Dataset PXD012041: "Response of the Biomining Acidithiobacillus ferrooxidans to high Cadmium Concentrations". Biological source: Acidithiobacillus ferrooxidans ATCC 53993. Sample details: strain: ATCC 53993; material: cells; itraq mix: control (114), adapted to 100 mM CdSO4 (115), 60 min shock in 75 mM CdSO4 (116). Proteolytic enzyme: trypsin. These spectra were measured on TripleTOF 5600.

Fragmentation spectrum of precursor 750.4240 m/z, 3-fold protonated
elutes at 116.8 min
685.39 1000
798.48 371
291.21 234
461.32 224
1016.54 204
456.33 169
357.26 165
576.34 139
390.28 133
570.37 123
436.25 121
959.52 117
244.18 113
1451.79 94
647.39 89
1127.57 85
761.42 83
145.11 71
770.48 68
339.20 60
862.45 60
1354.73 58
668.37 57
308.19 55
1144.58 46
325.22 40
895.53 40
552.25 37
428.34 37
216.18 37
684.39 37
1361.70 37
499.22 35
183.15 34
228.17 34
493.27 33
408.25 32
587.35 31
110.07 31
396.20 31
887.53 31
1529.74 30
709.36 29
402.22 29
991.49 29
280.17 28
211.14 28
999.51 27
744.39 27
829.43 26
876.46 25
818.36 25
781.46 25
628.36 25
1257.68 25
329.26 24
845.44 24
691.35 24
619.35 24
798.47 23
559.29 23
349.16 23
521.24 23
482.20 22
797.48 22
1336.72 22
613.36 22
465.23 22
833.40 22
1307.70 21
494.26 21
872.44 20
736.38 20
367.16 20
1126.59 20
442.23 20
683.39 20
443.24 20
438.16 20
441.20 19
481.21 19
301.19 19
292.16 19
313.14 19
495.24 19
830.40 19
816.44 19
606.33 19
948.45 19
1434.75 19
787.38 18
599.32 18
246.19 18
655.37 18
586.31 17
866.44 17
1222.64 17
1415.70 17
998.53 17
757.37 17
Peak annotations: 145.11 is whole tag | 183.15 is internal-LP-CO | 211.14 is internal-LP | 216.18 is a1 | 244.18 is b1 | 291.21 is y1 | 308.19 is internal-LPP | 329.26 is a2 | 339.20 is internal-PLQ | 357.26 is b2 | 390.28 is y2 | 428.34 is a3 | 436.25 is internal-PPLQ | 442.23 is internal-LVND | 456.33 is b3 | 461.32 is y3 | 493.27 is internal-PPLQG | 570.37 is b4 | 576.34 is y4 | 647.39 is y5 | 668.37 is b5-NH3 | 685.39 is b5 | 744.39 is y6-NH3 | 761.42 is y6 | 770.48 is a6 | 781.46 is b6-NH3 | 798.48 is b6 | 845.44 is y7-NH3 | 862.45 is y7 | 895.53 is b7 | 959.52 is y8 | 998.53 is y9-H2O | 999.51 is y9-NH3 | 1016.54 is y9 | 1126.59 is y10-H2O | 1127.57 is y10-NH3 | 1144.58 is y10 | 1257.68 is y11 | 1336.72 is y12-H2O | 1354.73 is y12 | 1434.75 is y13-NH3 | 1451.79 is y13
Assignment: (itraq4)-VLVNDLPPLQGPTNADAVK(itraq4)
How sure: very strong, 99%
Other contenders: none close
Mods: an iTRAQ 4-plex tag on the N-terminus and an iTRAQ 4-plex tag on K19 | Elemental formula: C95[13C]6H169N25[15N]2O30 | Error: -7.5 ppm | Bond coverage: 18 of 18 | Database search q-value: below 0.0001 | Taxon: Acidithiobacillus ferrooxidans | Observed mass: 2248.250 Da